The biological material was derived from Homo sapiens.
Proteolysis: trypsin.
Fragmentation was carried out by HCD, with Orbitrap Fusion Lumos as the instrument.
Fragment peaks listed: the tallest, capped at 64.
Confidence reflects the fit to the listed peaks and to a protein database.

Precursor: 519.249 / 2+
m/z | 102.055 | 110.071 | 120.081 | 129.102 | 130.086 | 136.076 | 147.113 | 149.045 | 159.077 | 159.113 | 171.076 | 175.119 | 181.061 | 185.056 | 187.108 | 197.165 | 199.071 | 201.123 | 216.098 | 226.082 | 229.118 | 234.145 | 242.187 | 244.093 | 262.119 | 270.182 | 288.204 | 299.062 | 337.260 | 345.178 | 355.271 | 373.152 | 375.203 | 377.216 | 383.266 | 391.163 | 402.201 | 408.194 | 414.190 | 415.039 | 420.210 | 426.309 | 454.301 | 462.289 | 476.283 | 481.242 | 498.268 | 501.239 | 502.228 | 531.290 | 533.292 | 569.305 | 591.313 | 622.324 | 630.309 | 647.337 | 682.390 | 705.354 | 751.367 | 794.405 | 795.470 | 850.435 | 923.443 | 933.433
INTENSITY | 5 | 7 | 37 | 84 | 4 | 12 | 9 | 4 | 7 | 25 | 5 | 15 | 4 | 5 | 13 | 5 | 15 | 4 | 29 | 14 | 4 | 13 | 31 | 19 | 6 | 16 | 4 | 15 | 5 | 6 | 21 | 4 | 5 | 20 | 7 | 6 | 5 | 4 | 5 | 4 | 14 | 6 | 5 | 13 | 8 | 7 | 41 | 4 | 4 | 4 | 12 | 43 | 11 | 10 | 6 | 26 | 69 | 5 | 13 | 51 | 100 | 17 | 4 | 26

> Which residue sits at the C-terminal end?
K = lysine.

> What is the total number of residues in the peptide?
8 amino acid residues.

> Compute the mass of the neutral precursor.
Multiplying (m/z − 1.00728) by 2 gives a neutral mass of 1036.483 Da.

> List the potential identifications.
1. NEFNLE[+57.0215]SK (good, 90%)

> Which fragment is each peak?
y1-H2O = 129.102; y6 = 794.405; imm(F) = 120.081; a2 = 216.098; y5 = 647.337; b2 = 244.093; y3 = 420.210; b2-H2O = 226.082; y2 = 234.145; y4 = 533.292; y1 = 147.113; y5-NH3 = 630.309; b3 = 391.163; imm(E) = 102.055; y3-H2O = 402.201; int FNL = 375.203; b3-H2O = 373.152; y7 = 923.443; y1-NH3 = 130.086

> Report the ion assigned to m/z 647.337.
The ion y5 gives the peak at m/z 647.337; it corresponds to the last 5 residues (NLESK), charge 1+.

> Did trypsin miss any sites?
Zero missed sites.

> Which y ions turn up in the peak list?
y1, y2, y3, y4, y5, y6 and y7.